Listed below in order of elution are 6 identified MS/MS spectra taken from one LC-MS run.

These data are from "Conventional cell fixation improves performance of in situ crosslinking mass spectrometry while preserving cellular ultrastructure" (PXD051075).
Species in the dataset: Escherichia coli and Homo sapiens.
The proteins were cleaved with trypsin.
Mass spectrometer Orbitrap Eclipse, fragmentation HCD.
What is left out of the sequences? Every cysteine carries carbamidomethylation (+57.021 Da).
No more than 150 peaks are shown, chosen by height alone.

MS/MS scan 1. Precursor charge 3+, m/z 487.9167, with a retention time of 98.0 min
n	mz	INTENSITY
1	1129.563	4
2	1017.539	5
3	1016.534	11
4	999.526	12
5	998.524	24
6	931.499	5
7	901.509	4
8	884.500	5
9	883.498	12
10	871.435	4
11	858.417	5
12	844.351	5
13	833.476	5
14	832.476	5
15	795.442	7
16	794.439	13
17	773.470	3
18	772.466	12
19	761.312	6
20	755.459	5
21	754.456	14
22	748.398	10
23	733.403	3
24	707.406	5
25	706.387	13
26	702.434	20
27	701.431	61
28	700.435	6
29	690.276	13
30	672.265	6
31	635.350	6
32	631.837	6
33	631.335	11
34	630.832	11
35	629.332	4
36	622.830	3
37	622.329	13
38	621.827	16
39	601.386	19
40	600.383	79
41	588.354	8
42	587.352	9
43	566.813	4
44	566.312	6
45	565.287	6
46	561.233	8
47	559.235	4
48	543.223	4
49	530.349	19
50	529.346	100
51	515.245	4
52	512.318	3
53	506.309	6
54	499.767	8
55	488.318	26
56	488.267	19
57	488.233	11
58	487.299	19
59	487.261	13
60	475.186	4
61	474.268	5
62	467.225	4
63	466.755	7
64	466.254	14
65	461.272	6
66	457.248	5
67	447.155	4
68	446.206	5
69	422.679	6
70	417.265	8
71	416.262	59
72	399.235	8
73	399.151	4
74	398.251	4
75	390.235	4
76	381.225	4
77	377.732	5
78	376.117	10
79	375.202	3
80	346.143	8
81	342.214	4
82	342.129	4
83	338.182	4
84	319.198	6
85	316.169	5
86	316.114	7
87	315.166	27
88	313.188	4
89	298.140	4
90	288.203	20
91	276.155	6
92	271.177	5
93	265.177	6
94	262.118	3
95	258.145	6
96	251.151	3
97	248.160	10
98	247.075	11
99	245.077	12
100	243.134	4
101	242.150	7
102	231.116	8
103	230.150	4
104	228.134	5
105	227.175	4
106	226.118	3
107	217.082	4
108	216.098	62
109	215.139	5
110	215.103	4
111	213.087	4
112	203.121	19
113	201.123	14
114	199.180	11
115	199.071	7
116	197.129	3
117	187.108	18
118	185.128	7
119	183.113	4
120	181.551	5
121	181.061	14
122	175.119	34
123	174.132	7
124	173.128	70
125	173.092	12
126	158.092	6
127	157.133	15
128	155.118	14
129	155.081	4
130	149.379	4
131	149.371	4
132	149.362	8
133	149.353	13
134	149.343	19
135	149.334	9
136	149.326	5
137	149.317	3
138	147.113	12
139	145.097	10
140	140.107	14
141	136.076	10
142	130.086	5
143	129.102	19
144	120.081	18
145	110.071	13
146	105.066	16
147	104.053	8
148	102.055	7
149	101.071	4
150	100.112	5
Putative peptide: SQVMDEATALQLR
P(correct): 99%
Chemical formula: C60H104N18O22S
Theoretical neutral mass: 1460.7293 Da
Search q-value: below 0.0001
From protein: Plectin (PLEC, Q15149)
Precursor neutral mass: 1460.728 Da
Stretches of unproven order: S1-Q2
Peak identities:
y1	175.119
y2	288.203
y3	416.262
y4	529.346
y4^2	265.177
y5	600.383
y6	701.431
y7	772.466
y8	901.509
y9	1016.534
b2	216.098
b3	315.166
b4	446.206
b5	561.233
b6	690.276
b7	761.312
y1-17	158.092
y2-17	271.177
y3-18	398.251
y3-17	399.235
y4-17	512.318
y6-18^2	342.214
y7-18	754.456
y7-18^2	377.732
y8-18	883.498
y9-18	998.524
y9-18^2	499.767
y10-18	1129.563
y10-18^2	565.287
b2-17	199.071
b3-17	298.140
b5-18	543.223
b6-18	672.265
b8-18	844.351
int(AT-28)	145.097
int(AT-18)	155.081
int(AL-28)	157.133
int(AT)	173.092
int(AL)	185.128
int(VM-28)	203.121
int(DE-28)	217.082
int(QV)	228.134
int(VM)	231.116
int(LQ)	242.150
int(DE)	245.077
int(MD)	247.075
int(ALQ)	313.188
int(DEA)	316.114
int(VMD)	346.143
int(MDE)	376.117
int(MDEA)	447.155
int(VMDE)	475.186
imm. Q	101.071
imm. E	102.055
imm. M	104.053
b3 iso1	316.169
y3 iso1	417.265
y4 iso1	530.349
y5 iso1	601.386
y6 iso1	702.434
y7-18 iso1	755.459
y7 iso1	773.470
y8-18 iso1	884.500
y9-18 iso1	999.526
y9 iso1	1017.539

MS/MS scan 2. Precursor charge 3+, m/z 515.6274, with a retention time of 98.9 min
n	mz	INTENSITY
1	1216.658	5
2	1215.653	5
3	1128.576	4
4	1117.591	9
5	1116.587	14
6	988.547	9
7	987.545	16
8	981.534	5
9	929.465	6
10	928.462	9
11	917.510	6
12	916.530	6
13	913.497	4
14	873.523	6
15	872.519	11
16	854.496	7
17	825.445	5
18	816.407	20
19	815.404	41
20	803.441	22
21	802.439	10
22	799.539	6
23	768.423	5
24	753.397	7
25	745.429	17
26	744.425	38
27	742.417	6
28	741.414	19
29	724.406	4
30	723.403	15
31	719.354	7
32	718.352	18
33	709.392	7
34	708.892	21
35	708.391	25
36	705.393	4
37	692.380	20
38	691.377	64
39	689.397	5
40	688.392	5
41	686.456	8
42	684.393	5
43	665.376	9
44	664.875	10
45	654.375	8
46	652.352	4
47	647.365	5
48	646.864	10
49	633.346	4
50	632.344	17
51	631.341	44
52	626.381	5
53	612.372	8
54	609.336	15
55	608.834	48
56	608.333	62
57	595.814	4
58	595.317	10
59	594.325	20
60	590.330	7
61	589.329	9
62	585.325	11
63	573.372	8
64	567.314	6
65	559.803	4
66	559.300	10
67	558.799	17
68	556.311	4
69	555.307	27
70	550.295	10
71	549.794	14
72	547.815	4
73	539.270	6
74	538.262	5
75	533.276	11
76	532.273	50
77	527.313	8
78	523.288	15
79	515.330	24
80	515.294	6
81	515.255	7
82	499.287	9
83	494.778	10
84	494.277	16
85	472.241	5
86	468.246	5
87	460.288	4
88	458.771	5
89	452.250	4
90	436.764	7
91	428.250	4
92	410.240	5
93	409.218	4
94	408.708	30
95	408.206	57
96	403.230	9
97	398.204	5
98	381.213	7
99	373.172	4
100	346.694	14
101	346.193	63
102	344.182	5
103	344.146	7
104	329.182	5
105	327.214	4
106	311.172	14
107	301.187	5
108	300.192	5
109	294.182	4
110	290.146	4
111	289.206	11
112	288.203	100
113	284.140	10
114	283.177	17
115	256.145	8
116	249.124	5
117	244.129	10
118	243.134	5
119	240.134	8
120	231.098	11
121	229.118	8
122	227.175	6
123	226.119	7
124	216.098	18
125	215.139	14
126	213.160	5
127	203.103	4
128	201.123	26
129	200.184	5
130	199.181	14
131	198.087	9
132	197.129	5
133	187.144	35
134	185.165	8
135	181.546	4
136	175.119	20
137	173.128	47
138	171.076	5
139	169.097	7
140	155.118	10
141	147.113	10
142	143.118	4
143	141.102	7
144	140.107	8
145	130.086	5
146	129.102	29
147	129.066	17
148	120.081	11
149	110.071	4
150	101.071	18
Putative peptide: ELKEALGIPAAASFK
P(correct): 99%
Chemical formula: C71H117N17O21
Theoretical neutral mass: 1543.8610 Da
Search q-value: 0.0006
From protein: Bifunctional purine biosynthesis protein ATIC (ATIC, P31939)
Precursor neutral mass: 1543.860 Da
Stretches of unproven order: E1-L2, K3-L6
Peak identities:
y1	147.113
y2	294.182
y3	381.213
y4	452.250
y5	523.288
y6	594.325
y7	691.377
y7^2	346.193
b2	243.134
b6	684.393
b7	741.414
b8	854.496
y1-18	129.102
y1-17	130.086
b7-18	723.403
a2	215.139
imm. F	120.081
y7^2 iso1	346.694
y7 iso1	692.380
b7-18 iso1	724.406
b7 iso1	742.417
Another precursor seems to contribute: VRAPMVNPTLGVHEADLLK (4+), giving b3 327.214, b5 555.307, b6 654.375, y6 688.392, b7 768.423, y7 825.445, y9 981.534

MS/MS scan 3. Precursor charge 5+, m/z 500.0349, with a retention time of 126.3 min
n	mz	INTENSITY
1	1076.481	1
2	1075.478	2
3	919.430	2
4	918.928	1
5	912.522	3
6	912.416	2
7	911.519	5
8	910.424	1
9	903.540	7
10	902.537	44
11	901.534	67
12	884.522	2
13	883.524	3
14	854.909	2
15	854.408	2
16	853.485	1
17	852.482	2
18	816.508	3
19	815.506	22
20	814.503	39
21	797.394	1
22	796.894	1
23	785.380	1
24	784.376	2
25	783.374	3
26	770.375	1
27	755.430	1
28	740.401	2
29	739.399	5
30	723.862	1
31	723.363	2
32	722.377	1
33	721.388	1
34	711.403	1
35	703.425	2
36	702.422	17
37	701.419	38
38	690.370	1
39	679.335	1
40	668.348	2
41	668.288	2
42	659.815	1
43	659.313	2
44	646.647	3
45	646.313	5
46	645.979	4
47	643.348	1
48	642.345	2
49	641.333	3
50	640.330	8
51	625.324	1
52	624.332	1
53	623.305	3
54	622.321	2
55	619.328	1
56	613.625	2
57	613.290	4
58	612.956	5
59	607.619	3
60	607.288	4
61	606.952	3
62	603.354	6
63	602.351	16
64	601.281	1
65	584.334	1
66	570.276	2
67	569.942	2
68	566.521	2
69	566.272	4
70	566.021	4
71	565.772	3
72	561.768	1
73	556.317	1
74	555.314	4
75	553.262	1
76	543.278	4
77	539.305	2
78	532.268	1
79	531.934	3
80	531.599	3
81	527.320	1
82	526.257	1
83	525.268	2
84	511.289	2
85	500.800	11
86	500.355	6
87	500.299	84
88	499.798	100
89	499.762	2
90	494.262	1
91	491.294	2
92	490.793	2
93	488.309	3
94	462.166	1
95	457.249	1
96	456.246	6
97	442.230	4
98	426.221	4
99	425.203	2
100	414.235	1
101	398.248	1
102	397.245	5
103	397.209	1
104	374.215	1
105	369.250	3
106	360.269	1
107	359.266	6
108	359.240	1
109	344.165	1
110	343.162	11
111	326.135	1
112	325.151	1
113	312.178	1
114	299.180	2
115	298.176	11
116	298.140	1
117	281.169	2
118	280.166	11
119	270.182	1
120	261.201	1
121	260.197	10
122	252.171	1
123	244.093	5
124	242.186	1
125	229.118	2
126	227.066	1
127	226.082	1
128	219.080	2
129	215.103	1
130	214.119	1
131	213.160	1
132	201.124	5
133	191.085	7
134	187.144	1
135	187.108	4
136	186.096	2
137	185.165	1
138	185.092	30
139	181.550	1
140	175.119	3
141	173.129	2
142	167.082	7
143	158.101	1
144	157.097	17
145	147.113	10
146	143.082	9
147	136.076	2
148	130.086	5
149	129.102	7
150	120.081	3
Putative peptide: SMQDVVEDFKNKYEDEINHR
P(correct): 90%
Chemical formula: C106H162N30O38S
Theoretical neutral mass: 2495.1387 Da
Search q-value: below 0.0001
From protein: Keratin, type II cytoskeletal 7 (KRT7, P08729)
Precursor neutral mass: 2495.138 Da
Stretches of unproven order: S1-M2, Q3-D4, N11-K12
Peak identities:
y1	175.119
y2	312.178
y3	426.221
y4	539.305
y5	668.348
y6	783.374
y7	912.416
y8	1075.478
y10^2	659.313
y11^2	723.363
y12^2	796.894
y12^3	531.599
y13^2	854.408
y13^3	569.942
y14^2	918.928
y14^3	612.956
y15^3	645.979
b2	219.080
b4	462.166
y14-17^2	910.424
a2	191.085
imm. F	120.081
imm. Y	136.076
y12^3 iso1	531.934
y12^3 iso2	532.268
y13^3 iso1	570.276
y14^3 iso1	613.290
y14^3 iso2	613.625
y15^3 iso1	646.313
y15^3 iso2	646.647
y10^2 iso1	659.815
y11^2 iso1	723.862
y6 iso1	784.376
y6 iso2	785.380
y12^2 iso1	797.394
y13^2 iso1	854.909
y14^2 iso1	919.430
y8 iso1	1076.481

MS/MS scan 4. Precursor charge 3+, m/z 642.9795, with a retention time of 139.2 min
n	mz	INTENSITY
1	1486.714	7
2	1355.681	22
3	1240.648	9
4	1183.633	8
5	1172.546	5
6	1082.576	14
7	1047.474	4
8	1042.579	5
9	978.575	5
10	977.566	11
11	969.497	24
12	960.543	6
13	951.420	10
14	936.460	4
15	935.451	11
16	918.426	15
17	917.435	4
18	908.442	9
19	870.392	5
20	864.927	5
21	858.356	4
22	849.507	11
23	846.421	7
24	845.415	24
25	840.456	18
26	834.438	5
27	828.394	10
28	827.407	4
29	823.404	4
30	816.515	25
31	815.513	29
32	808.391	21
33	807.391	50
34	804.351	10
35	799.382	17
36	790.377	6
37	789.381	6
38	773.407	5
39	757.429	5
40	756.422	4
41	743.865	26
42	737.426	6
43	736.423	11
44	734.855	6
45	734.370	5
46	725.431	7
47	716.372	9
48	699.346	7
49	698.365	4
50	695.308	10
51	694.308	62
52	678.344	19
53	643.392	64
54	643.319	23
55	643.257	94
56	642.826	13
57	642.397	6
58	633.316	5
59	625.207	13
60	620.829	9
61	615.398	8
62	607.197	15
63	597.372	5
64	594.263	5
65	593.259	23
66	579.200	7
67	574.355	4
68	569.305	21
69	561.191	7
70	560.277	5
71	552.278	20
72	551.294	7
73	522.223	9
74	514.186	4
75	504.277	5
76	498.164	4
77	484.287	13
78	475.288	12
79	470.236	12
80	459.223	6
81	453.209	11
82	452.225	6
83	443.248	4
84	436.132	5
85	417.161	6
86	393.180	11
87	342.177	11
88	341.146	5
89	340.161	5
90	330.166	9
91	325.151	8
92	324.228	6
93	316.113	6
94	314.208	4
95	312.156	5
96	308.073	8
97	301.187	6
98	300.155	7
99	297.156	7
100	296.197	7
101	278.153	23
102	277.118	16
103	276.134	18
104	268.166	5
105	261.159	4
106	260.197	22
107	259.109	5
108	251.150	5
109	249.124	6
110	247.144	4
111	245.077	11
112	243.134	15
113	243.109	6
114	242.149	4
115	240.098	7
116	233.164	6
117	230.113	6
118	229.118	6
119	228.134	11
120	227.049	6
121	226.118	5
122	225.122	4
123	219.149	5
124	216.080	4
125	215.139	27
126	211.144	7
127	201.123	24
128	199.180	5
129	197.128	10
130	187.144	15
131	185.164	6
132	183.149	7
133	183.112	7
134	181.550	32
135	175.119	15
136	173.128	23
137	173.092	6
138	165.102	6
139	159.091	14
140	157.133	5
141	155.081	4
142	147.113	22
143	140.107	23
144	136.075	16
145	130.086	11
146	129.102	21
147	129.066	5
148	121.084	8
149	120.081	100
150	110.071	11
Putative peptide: QNVQVFEFQLTAEDMK
P(correct): 99%
Chemical formula: C85H131N21O28S
Theoretical neutral mass: 1925.9193 Da
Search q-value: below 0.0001
From protein: Aldo-keto reductase family 1 member C3 (AKR1C3, P42330)
Precursor neutral mass: 1925.917 Da
Stretches of unproven order: Q1-N2
Peak identities:
y1	147.113
y2	278.153
y3	393.180
y4	522.223
y5	593.259
y6	694.308
y7	807.391
y8	935.451
b2	243.109
b3	342.177
b4	470.236
b5	569.305
b6	716.372
b7	845.415
y1-18	129.102
y1-17	130.086
y7-18	789.381
y8-18	917.435
y8-17	918.426
y8-18^2	459.223
b3-17	325.151
b4-18	452.225
b4-17	453.209
b5-18	551.294
b5-17	552.278
b6-18	698.365
b6-17	699.346
b7-18	827.407
b7-17	828.394
int(AED)	316.113
int(TAED)	417.161
imm. F	120.081
imm. F iso1	121.084
y5 iso1	594.263
y6 iso1	695.308
y7 iso1	808.391
b7 iso1	846.421
y8 iso1	936.460

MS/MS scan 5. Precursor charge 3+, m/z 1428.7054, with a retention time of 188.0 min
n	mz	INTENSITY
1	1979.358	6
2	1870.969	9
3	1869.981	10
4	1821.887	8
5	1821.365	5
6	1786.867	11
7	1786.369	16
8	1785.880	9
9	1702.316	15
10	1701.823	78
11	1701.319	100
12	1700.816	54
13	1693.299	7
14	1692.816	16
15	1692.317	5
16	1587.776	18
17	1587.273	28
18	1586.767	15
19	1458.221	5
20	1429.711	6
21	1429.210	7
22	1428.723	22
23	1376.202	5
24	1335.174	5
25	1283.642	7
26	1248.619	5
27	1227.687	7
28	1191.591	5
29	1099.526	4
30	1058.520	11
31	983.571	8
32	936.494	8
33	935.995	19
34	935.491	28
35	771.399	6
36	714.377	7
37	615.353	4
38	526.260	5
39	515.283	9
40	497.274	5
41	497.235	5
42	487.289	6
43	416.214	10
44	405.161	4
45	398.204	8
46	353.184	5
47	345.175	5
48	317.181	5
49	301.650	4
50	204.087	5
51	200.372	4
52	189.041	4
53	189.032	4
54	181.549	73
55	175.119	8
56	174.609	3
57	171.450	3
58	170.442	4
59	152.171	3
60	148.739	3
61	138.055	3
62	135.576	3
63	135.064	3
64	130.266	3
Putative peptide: AVSTGVQAGIPMPCFTTALSFYDGYRHEMLPASLIQAQR
P(correct): 90%
Chemical formula: C190H295N51O56S3
Theoretical neutral mass: 4283.0966 Da
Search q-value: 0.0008
From protein: 6-phosphogluconate dehydrogenase, decarboxylating (PGD, P52209)
Precursor neutral mass: 4283.094 Da
Stretches of unproven order: A1-G5, P11-M12, P13-C14, F15-T17, A18-L19, S20-D23, G24-E28, M29-L30, P31-L34, I35-Q38
Peak identities:
y1	175.119
y5	615.353
y9	983.571
y11	1227.687
y16	1869.981
y16^2	935.491
y20^2	1191.591
y22^2	1283.642
y25^2	1458.221
y27^2	1586.767
y29^2	1700.816
y31^2	1785.880
y32^2	1821.365
b5	416.214
b6	515.283
b8	714.377
b9	771.399
y29-17^2	1692.317
b5-18	398.204
b6-18	497.274
a6	487.289
int(VSTG)	345.175
int(PCF)	405.161
y16^2 iso1	935.995
y16^2 iso2	936.494
y27^2 iso1	1587.273
y27^2 iso2	1587.776
y29-17^2 iso1	1692.816
y29^2 iso1	1701.319
y29^2 iso2	1701.823
y29^2 iso3	1702.316
y31^2 iso1	1786.369
y31^2 iso2	1786.867
y16 iso1	1870.969

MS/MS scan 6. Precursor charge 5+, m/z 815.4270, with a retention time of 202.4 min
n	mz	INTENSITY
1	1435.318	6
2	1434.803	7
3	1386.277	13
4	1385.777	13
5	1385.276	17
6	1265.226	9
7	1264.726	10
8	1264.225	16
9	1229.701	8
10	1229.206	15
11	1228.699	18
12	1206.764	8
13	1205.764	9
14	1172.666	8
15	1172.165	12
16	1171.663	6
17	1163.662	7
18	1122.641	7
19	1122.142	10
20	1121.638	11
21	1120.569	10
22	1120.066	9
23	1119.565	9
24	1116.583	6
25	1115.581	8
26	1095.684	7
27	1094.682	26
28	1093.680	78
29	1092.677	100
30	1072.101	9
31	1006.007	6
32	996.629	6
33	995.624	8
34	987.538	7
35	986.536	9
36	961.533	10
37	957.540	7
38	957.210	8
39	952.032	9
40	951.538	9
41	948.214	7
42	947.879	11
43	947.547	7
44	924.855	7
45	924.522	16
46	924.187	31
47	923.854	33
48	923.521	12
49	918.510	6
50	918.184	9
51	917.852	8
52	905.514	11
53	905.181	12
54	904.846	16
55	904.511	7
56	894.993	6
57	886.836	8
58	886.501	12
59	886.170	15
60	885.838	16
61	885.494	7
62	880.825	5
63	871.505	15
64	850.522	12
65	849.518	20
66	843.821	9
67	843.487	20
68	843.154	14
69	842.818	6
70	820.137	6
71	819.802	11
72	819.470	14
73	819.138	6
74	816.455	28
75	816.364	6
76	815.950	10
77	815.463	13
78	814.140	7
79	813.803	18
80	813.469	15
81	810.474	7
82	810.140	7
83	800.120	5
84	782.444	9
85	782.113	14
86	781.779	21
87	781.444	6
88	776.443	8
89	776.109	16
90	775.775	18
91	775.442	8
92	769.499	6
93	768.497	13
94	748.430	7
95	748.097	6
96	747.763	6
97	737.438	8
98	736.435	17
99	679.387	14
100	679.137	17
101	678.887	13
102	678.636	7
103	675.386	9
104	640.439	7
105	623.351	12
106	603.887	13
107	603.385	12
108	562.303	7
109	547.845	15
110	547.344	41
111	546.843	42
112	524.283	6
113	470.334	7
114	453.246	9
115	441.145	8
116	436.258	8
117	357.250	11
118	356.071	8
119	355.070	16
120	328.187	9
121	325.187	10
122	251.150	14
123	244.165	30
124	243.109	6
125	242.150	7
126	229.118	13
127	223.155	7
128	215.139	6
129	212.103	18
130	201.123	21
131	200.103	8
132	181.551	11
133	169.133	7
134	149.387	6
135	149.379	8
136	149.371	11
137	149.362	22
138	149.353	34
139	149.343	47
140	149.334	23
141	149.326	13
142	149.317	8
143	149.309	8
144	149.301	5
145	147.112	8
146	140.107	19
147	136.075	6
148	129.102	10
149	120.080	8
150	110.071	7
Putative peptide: DIVLVAYSALGSHREEPWVDPNSPVLLEDPVLCALAK
P(correct): 90%
Chemical formula: C184H290N46O56S
Theoretical neutral mass: 4072.0980 Da
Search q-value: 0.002
Precursor neutral mass: 4072.099 Da
Stretches of unproven order: D1-I2, L4-D20, P21-L27, P30-V31, C33-A36
Peak identities:
y1	147.112
y5	562.303
y6	675.386
y8	871.505
y8^2	436.258
y9	986.536
y10	1115.581
b2	229.118
b3	328.187
b20^2	1119.565
y1-18	129.102
a2	201.123
imm. H	110.071
imm. Y	136.075
y9 iso1	987.538
y10 iso1	1116.583
b20^2 iso1	1120.066
b20^2 iso2	1120.569